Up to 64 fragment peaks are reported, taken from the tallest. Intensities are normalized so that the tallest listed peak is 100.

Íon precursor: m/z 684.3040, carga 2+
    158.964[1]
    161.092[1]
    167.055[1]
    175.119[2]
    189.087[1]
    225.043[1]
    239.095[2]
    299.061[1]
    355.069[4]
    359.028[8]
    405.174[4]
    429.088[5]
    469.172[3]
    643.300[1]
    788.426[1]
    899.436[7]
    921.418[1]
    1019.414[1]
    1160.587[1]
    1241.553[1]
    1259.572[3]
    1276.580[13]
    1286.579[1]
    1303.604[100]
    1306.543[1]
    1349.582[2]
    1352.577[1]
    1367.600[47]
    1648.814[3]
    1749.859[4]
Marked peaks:
mz,ion
175.119,y1
899.436,y8
469.172,b4
1019.414,y9-17
405.174,b4-64
1367.600,precursor
What it could be:
#1 M(ox)ALDGQYTAFGR, carrying a sodium ion in place of a proton (+21.982 Da) at an undetermined site	35%
Neutral mass: 1366.593 Da

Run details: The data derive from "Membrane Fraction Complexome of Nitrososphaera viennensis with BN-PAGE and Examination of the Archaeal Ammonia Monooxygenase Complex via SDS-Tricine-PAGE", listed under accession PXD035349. The sample originates from Nitrososphaera viennensis EN76. Experimental condition: strain: EN76; material: membrane fraction; medium: freshwater medium with ammonium chloride and pyruvate; setting: continuous bioreactor culture; extract: n-dodecyl-beta-D-maltoside solubilised membrane proteins, gel bands. Peptides were generated by digestion with trypsin. Run on Q Exactive HF. Peaks come from MaxQuant's processed lists, in which most multiply charged fragments are given as 1+.